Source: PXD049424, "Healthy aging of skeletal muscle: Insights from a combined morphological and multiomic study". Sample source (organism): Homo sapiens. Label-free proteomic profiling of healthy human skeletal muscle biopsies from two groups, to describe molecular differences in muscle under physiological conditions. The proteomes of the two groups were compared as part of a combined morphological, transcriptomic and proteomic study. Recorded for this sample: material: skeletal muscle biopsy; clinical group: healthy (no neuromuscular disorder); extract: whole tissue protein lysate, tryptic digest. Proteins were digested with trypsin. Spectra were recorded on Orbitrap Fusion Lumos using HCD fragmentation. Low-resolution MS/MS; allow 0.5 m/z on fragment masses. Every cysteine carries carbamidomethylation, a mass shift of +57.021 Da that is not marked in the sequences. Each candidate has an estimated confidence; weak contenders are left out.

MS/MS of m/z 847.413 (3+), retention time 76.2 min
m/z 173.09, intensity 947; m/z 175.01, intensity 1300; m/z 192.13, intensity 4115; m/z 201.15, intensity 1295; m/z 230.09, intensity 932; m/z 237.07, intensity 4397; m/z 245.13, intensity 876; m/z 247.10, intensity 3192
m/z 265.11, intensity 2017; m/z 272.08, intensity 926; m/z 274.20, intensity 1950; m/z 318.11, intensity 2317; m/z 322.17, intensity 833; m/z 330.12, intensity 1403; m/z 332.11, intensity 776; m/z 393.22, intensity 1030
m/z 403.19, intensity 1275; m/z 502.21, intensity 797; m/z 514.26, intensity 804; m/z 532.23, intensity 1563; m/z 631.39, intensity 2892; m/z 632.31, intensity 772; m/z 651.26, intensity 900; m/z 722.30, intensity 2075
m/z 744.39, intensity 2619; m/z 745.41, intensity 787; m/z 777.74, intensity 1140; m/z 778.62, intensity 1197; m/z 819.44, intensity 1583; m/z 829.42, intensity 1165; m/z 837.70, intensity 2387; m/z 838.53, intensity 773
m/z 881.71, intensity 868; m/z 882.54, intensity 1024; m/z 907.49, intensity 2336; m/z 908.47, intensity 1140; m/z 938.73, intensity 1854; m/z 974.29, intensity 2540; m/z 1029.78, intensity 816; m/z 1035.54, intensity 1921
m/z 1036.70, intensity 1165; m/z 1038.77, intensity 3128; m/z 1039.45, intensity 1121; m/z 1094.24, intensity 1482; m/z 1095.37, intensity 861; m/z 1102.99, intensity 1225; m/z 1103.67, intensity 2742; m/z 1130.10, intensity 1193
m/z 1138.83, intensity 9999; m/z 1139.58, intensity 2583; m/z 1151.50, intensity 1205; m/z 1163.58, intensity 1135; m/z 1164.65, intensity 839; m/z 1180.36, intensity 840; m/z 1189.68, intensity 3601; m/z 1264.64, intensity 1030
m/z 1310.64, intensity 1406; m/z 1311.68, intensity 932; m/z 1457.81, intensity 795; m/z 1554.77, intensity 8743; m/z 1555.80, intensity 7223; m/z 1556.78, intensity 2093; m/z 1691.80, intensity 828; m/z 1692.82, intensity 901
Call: YTAEEALAHPFFQQYLVEEVR (0.90)
Formula: C118H170N28O35
Calculated mass: 2539.2383 Da
Backbone bonds with an ion: 18 of 20
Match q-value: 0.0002
From protein: Phosphorylase b kinase gamma catalytic chain, skeletal muscle/heart isoform (PHKG1, Q16816)
Precursor neutral mass: 2539.217 Da
Stretches of unproven order: Y1-T2, L7-A8
Assigned peaks:
  175.01 y1
  274.20 y2
  403.19 y3
  532.23 y4
  631.39 y5
  744.39 y6
  907.49 y7
  1035.54 y8
  1163.58 y9
  1310.64 y10
  1457.81 y11
  1554.77 y12
  777.74 y12^2
  1691.80 y13
  938.73 y15^2
  974.29 y16^2
  1038.77 y17^2
  1102.99 y18^2
  1138.83 y19^2
  265.11 b2
  514.26 y4-18
  1094.24 y18-18^2
  247.10 b2-18
  318.11 b3-18
  237.07 a2
  632.31 y5+i
  745.41 y6+i
  908.47 y7+i
  1036.70 y8+i
  1164.65 y9+i
  1311.68 y10+i
  1555.80 y12+i
  1692.82 y13+i